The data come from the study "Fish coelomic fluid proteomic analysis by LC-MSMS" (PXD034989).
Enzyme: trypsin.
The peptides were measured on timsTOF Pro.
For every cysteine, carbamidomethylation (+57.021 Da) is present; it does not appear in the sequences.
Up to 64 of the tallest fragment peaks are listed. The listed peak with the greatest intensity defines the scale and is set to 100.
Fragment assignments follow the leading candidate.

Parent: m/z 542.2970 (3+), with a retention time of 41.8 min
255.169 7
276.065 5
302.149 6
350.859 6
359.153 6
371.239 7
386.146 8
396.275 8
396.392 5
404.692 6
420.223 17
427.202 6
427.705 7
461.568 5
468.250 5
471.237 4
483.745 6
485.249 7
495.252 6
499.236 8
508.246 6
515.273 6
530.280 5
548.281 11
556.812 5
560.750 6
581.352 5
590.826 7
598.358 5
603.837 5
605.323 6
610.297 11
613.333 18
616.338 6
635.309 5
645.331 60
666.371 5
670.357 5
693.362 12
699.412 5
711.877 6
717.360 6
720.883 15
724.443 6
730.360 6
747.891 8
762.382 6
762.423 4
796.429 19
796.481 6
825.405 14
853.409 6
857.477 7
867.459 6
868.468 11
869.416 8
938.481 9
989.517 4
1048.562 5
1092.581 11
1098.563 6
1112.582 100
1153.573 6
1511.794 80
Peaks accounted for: 420.223 [y3] | 548.281 [y4] | 645.331 [y5] | 1112.582 [y9] | 613.333 [y10++] | 670.357 [y11++] | 720.883 [y12++] | 1511.794 [y13] | 711.877 [y12-H2O++] | 747.891 [y13-NH3++] | 386.146 [PQC internal] | 468.250 [PVRD internal] | 693.362 [PVRDPQ internal]
Top candidate: IATNLPVRDPQCLK (99%)
Mods: only the fixed ones
Precursor mass error: -4.6 ppm
Share of listed intensity explained: 51%
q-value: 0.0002
Residues the ladder does not order: P6-D9, C12-K14